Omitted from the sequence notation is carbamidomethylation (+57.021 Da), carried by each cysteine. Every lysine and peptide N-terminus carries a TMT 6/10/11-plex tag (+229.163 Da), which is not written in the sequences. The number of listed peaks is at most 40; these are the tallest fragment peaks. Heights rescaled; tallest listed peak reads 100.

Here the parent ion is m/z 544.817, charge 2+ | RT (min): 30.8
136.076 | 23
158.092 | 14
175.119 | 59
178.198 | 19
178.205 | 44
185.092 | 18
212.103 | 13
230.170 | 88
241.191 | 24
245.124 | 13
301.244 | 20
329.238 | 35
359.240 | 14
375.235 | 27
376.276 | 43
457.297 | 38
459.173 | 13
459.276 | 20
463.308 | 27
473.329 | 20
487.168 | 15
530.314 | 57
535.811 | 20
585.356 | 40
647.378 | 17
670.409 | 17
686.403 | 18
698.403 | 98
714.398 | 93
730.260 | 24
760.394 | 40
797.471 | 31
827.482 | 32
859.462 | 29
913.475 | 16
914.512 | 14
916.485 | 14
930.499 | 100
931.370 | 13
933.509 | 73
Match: VQQELSR (70%) / VQQEISR (25%)
Mass alone cannot separate the I and L versions.
Matched peaks (first sequence):
  158.092 y1-NH3
  175.119 y1
  230.170 tag ion
  245.124 y2-NH3
  301.244 a1
  329.238 b1
  375.235 y3
  457.297 b2
  535.811 p-H2O++
  585.356 b3
  686.403 a4
  714.398 b4
  760.394 y6
  827.482 b5
  914.512 b6

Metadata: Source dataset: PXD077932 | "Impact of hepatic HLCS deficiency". Sample source (organism): Mus musculus. Conditions of this sample: run type: fraction series; material: liver; genotype: Hlcs floxed; time: 24 h fasted; tmt mix: eGFP-injected control and iCre-injected Hlcs liver knockout; fraction: 24. Protease for the digest: trypsin. Mass spectrometer: Orbitrap Fusion Lumos. Fragmentation method: HCD.